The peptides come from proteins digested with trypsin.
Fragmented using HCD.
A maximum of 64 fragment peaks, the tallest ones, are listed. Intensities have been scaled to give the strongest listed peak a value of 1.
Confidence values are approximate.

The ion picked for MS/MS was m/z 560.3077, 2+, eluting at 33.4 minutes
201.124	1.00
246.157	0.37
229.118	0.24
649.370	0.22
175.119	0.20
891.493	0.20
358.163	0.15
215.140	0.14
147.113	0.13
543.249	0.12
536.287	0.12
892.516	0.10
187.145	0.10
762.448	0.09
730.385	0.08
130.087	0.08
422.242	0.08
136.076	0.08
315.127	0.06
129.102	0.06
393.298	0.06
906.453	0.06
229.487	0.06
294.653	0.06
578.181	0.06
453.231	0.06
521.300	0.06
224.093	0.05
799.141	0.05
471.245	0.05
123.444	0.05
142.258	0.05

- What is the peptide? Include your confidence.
  DIEILNFQK (99%)

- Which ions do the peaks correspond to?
  y1 = 147.113, y3 = 422.242, y4 = 536.287, y5 = 649.370, y6 = 762.448, y7 = 891.493, b2 = 229.118, b3 = 358.163, b4 = 471.245, y1-H2O = 129.102, y1-NH3 = 130.087, b4-H2O = 453.231, a2 = 201.124

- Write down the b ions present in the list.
  b2, b3 and b4.

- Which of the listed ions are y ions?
  y1, y3, y4, y5, y6 and y7.